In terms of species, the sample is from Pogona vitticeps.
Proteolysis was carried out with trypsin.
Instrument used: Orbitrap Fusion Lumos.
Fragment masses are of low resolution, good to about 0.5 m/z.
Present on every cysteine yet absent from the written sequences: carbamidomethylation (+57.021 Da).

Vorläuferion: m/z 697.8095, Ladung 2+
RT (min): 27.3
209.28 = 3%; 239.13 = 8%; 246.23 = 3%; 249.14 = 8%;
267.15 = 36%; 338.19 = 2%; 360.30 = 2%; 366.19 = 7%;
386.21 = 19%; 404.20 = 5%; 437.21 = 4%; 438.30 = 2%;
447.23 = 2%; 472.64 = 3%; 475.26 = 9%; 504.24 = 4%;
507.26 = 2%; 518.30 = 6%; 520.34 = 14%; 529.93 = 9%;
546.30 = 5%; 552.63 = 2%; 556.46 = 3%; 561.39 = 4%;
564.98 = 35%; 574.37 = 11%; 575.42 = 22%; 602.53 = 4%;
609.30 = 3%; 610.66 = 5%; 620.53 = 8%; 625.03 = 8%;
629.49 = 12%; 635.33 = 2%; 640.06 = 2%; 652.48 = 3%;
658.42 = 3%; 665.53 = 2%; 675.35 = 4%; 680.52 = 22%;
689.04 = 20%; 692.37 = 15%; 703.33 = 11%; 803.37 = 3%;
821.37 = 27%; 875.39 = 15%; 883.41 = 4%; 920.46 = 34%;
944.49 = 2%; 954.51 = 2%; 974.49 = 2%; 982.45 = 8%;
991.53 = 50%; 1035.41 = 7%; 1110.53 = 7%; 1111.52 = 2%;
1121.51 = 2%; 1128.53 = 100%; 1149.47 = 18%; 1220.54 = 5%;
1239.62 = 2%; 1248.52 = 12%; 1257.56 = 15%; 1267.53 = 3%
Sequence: HEHAVEGDCNVK (confidence 99%)
PTMs: only the fixed ones
Precursor mass error: -0.0 ppm
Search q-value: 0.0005
From protein: Alpha-2-HS-glycoprotein (AHSG, A0A6J0V3W9)
Location: 107-118
Observed mass: 1393.604 Da
Residues the ladder does not order: none
Peak annotations: a2 = 239.13 | y2 = 246.23 | b2-H2O = 249.14 | b2 = 267.15 | y3 = 360.30 | b3-H2O = 386.21 | b3 = 404.20 | a4 = 447.23 | b4 = 475.26 | y4 = 520.34 | a5 = 546.30 | y10²⁺ = 564.98 | b5 = 574.37 | b10²⁺ = 575.42 | b11²⁺ = 625.03 | y11²⁺ = 629.49 | y5 = 635.33 | precursor-H2O²⁺ = 689.04 | y6 = 692.37 | b6 = 703.33 | y7-H2O = 803.37 | y7 = 821.37 | b8 = 875.39 | y8 = 920.46 | y9-NH3 = 974.49 | y9 = 991.53 | b9 = 1035.41 | y10-H2O = 1110.53 | a10 = 1121.51 | y10 = 1128.53 | b10 = 1149.47 | a11 = 1220.54 | y11-H2O = 1239.62 | b11 = 1248.52 | y11 = 1257.56